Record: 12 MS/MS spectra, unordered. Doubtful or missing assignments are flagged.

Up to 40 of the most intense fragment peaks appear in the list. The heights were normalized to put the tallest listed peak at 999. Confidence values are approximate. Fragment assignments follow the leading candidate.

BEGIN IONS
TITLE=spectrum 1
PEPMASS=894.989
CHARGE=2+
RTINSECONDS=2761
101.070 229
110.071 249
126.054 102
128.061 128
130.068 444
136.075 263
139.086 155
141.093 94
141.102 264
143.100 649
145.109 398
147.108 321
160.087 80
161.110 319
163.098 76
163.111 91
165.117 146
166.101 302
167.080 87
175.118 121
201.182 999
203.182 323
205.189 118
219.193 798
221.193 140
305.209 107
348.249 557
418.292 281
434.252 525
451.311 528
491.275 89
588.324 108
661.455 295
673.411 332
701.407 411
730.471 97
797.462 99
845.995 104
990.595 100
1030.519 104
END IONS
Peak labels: 136.075: imm(Y), 305.209: tag ion, 434.252: b1, 451.311: y1, 491.275: b2, 588.324: b3, 661.455: y3, 673.411: a4, 701.407: b4, 730.471: y4-H3PO4, 845.995: prec-H3PO4++, 990.595: y6-H3PO4
Candidate sequences:
1. [+304.2054]-EGPIPYS[+79.9663]PIK[+304.2054]: secure, 99%
Chemical formula: C66[13C]14H130N17[15N]2O24P
Bonds covered: 6 of 9

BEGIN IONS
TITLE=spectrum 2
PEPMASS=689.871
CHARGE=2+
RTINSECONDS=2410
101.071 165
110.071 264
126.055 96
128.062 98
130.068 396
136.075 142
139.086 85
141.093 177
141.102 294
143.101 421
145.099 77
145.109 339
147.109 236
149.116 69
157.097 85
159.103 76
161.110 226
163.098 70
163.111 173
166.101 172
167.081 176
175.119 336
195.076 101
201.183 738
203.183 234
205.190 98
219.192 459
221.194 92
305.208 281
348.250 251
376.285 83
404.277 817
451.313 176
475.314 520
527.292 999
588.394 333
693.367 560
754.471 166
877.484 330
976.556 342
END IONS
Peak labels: 175.119: y1, 305.208: tag ion, 376.285: a1, 404.277: b1, 475.314: b2, 527.292: y5, 588.394: b3, 693.367: y7-H3PO4, 754.471: b5-H3PO4, 877.484: y9-H3PO4
Candidate sequences:
1. [+304.2054]-VALPS[+79.9663]PPASR: secure, 99%
Chemical formula: C51[13C]7H100N16[15N]O19P
Bonds covered: 5 of 9

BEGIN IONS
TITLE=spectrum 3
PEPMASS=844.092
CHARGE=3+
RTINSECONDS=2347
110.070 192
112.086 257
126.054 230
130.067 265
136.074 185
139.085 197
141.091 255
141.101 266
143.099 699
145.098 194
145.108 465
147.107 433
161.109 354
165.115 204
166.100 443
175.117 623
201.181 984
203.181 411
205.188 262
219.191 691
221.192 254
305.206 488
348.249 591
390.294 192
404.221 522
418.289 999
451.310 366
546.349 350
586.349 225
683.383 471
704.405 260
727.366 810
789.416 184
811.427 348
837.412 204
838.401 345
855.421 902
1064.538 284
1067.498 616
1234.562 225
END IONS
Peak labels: 112.086: imm(R-NH3), 175.117: y1, 305.206: tag ion, 390.294: a1, 404.221: y4, 418.289: b1, 546.349: b2, 683.383: b10-H3PO4++, 727.366: y7, 811.427: prec-H3PO4+++, 837.412: y8-H2O, 838.401: prec-NH3+++, 855.421: y8, 1067.498: y10
Candidate sequences:
1. [+304.2054]-LQSAPIREPS[+79.9663]PDQPPEAASR: favoured, 80%
2. [+304.2054]-LQS[+79.9663]APIREPSPDQPPEAASR: outside chance, 10%
These differ only in where the modification sits.

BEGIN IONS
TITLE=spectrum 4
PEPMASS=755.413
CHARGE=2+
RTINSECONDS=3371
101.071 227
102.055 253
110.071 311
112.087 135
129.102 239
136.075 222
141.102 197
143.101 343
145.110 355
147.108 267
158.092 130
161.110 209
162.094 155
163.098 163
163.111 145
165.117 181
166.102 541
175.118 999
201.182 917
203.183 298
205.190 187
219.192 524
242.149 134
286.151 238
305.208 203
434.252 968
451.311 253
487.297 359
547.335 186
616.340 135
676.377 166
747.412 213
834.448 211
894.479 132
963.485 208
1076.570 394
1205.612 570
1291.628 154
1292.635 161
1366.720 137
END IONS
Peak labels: 101.071: imm(Q), 102.055: imm(E), 112.087: imm(R-NH3), 158.092: y1-NH3, 175.118: y1, 286.151: y2-NH3, 434.252: b1, 487.297: y4, 547.335: b2, 616.340: y5, 676.377: b3, 747.412: b4, 834.448: y7, 894.479: b5, 963.485: y8, 1076.570: y9
Candidate sequences:
1. [+304.2054]-EIEAFEALQR: secure, 99%
Chemical formula: C60[13C]7H108N17[15N]O21
Bonds covered: 7 of 9

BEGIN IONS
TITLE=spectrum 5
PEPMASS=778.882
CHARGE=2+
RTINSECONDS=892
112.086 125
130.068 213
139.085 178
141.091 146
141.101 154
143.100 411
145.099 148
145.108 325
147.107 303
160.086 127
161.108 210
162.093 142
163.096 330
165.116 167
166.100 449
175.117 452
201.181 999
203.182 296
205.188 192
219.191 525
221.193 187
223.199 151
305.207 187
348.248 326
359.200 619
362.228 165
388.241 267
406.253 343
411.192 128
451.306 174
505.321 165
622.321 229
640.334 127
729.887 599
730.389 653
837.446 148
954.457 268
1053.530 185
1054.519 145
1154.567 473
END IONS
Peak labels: 112.086: imm(R-NH3), 175.117: y1, 305.207: tag ion, 359.200: y3, 406.253: b1, 505.321: b2, 622.321: y6-H3PO4, 729.887: prec-H3PO4++, 730.389: prec-H3PO4++ M+1, 837.446: b6, 954.457: y10-H3PO4, 1053.530: y11-H3PO4
Candidate sequences:
1. [+304.2054]-TVGSSTPPS[+79.9663]PSR: favoured, 75%
2. [+304.2054]-TVGSST[+79.9663]PPSPSR: outside chance, 5%
3. anything else: outside chance, 20%
These differ only in where the modification sits.

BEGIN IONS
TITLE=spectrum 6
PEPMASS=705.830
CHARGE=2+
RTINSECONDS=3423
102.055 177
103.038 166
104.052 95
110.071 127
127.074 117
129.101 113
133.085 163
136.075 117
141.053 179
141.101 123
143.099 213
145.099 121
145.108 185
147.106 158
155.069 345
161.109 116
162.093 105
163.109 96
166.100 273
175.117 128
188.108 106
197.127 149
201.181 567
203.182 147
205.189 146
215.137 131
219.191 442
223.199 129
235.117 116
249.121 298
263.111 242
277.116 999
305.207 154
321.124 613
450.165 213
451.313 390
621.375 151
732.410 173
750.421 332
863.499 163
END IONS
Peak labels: 102.055: imm(E), 104.052: imm(M), 321.124: b2, 450.165: b3, 451.313: y1, 750.421: y4-H3PO4, 863.499: y5-H3PO4
Candidate sequences:
1. [+42.0106]-MFEIES[+79.9663]TK[+304.2054]: favoured, 75%
2. [+42.0106]-MFEIEST[+79.9663]K[+304.2054]: outside chance, 20%
These differ only in where the modification sits.

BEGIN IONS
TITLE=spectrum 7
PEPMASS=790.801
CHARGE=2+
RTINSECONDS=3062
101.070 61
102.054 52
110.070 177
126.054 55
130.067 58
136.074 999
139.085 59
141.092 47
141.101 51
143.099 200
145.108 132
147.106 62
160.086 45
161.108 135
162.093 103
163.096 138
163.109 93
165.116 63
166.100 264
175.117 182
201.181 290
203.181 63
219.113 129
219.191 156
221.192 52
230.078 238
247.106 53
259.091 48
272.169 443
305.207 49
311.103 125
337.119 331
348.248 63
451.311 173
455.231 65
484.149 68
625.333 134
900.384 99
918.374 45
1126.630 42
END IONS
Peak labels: 136.074: imm(Y), 175.117: y1, 272.169: y2, 337.119: b2, 455.231: y4-H3PO4, 484.149: b3, 625.333: y6-H3PO4, 900.384: y8-H3PO4
Candidate sequences:
1. [+42.0106]-MYM[+15.9949]VC[+57.0215]DGLNS[+79.9663]PR: probable, 95%
Chemical formula: C61H98N17O24PS3
Bonds covered: 4 of 11

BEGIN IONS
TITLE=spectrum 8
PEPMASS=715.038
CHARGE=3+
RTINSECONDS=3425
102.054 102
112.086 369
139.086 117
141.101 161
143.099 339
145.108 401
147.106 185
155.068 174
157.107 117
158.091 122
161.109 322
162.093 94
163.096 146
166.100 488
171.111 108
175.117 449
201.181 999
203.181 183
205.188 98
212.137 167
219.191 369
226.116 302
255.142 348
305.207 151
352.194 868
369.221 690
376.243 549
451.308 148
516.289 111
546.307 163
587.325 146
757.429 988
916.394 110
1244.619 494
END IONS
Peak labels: 112.086: imm(R-NH3), 157.107: y1-H2O, 158.091: y1-NH3, 171.111: int GL, 175.117: y1, 226.116: int PQ, 255.142: y2-NH3, 305.207: tag ion, 352.194: y3-NH3, 369.221: y3, 376.243: b1, 516.289: y4, 546.307: b3-H3PO4, 587.325: y5, 757.429: y7, 1244.619: y11
Candidate sequences:
1. [+304.2054]-ATS[+79.9663]VRPQFDGLAFPPR: favoured, 75%
2. [+304.2054]-AT[+79.9663]SVRPQFDGLAFPPR: outside chance, 15%
These differ only in where the modification sits.

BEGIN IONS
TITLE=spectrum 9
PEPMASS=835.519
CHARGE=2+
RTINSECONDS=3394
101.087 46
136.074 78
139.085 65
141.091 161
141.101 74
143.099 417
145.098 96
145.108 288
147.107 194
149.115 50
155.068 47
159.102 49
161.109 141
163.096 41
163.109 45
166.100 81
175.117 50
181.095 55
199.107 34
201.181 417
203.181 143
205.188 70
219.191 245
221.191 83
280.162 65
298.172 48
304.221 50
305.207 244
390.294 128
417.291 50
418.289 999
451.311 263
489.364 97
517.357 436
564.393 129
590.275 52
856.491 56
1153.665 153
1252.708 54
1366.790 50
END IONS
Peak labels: 136.074: imm(Y), 280.162: int VPT-H2O, 298.172: int VPT, 305.207: tag ion, 390.294: a1, 418.289: b1, 451.311: y1, 489.364: a2, 517.357: b2, 564.393: y2, 590.275: int PTVYE, 856.491: y4, 1153.665: y7
Candidate sequences:
1. [+304.2054]-IVPTVYELK[+304.2054]: secure, 99%
Chemical formula: C65[13C]14H132N16[15N]2O20
Bonds covered: 5 of 8

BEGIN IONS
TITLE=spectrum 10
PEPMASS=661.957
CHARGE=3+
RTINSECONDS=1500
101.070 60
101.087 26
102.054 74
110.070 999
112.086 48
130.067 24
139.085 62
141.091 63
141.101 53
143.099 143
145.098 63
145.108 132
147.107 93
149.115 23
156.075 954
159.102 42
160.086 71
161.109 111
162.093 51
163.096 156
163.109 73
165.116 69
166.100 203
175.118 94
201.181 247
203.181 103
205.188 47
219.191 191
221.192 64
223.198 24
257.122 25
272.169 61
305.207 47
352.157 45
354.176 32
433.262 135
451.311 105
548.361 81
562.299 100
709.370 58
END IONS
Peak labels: 101.070: imm(Q), 102.054: imm(E), 110.070: imm(H), 112.086: imm(R-NH3), 156.075: y1, 257.122: y2, 354.176: y3, 709.370: b3
Candidate sequences:
1. [+304.2054]-QEFPDRPC[+57.0215]ES[+79.9663]PTH: probable, 90%
Chemical formula: C74[13C]7H123N23[15N]O30PS
Bonds covered: 4 of 12

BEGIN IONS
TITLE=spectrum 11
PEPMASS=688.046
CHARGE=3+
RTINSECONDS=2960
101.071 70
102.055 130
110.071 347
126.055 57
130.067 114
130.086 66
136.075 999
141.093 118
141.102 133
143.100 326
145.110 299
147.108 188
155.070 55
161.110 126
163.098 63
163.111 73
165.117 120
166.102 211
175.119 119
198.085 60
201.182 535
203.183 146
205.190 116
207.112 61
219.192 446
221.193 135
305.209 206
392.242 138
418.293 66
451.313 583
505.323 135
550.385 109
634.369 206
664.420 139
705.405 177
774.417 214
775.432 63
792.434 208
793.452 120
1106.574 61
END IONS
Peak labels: 102.055: imm(E), 136.075: imm(Y), 305.209: tag ion, 392.242: b1, 451.313: y1, 505.323: b2, 550.385: y2, 634.369: b3, 664.420: y3, 705.405: b4, 774.417: b5-H2O, 792.434: b5, 793.452: y4, 1106.574: b9
Candidate sequences:
1. [+304.2054]-SIEASVGSAYENVK[+304.2054]: secure, 99%
Chemical formula: C76[13C]14H148N22[15N]2O30
Bonds covered: 10 of 13

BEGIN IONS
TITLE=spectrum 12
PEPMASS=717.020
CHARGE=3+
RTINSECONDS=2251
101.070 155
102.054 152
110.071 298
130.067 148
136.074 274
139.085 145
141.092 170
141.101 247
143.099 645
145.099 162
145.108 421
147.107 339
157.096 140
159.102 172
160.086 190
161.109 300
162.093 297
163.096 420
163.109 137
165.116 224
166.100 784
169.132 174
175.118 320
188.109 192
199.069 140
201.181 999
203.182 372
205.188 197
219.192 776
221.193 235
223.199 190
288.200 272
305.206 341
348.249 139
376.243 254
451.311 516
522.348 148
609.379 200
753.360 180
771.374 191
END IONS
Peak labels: 102.054: imm(E), 136.074: imm(Y), 451.311: y1, 522.348: y2, 609.379: y3, 753.360: b4-H2O, 771.374: b4
Candidate sequences:
1. [+304.2054]-SYESVS[+79.9663]SLSSESAK[+304.2054]: outside chance, 25%
2. [+304.2054]-SYESVSSLS[+79.9663]SESAK[+304.2054]: outside chance, 20%
3. [+304.2054]-SYESVSS[+79.9663]LSSESAK[+304.2054]: outside chance, 15%
4. [+304.2054]-SYESVSSLSS[+79.9663]ESAK[+304.2054]: outside chance, 10%
5. anything else: outside chance, 30%
These differ only in where the modification sits.

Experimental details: The origin of the sample is Drosophila melanogaster. The study asks how Wolbachia (wMel) infection changes the phosphoproteome of the male reproductive system of Drosophila melanogaster, in relation to spermatogenesis. Male reproductive systems from Wolbachia-infected flies and uninfected (Wolbachia-free) flies were compared in three biological replicates each using iTRAQ labelling and phosphopeptide enrichment. Sample details: material: male reproductive system (testis, accessory gland, ejaculatory duct, ejaculatory bulb); extract: TiO2 phosphopeptide enrichment; mixed conditions: Wolbachia wMel-infected and uninfected males, 3 replicates each. Digestion enzyme: trypsin. Setup: Q Exactive HF, HCD.